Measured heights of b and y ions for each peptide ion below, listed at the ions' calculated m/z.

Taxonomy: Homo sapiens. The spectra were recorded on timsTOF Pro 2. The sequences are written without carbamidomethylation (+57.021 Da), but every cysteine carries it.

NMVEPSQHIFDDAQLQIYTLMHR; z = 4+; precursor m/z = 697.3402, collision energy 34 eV
587.824  100 <y9 2+>
657.350  100 <y5>
312.178  95 <y2>
1174.640  88 <y9>
443.218  83 <y3>
933.497  56 <y7>
467.252  38 <y7 2+>
820.413  31 <y6>
556.302  19 <y4>
1061.556  17 <y8>
1302.699  17 <y10>

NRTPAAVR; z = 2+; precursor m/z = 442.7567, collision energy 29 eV
513.314  100 <y5>
611.326  54 <b6>
416.262  50 <y4>
372.199  43 <b3>
710.394  37 <b7>
540.289  26 <b5>
345.224  23 <y3>
614.362  16 <y6>
271.151  9 <b2>
274.187  7 <y2>

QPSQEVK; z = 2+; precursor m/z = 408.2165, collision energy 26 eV
503.282  100 <y4>
441.209  79 <b4>
570.252  45 <b5>
226.119  44 <b2>
590.314  35 <y5>
246.181  20 <y2>

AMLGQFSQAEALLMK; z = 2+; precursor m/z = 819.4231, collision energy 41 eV
1137.597  100 <y10>
704.401  86 <y6>
775.438  63 <y7>
278.153  60 <y2>
990.529  56 <y9>
501.249  53 <b5>
575.359  48 <y5>
391.237  42 <y3>
504.321  37 <y4>
1265.656  31 <y11>
903.497  23 <y8>
1322.677  14 <y12>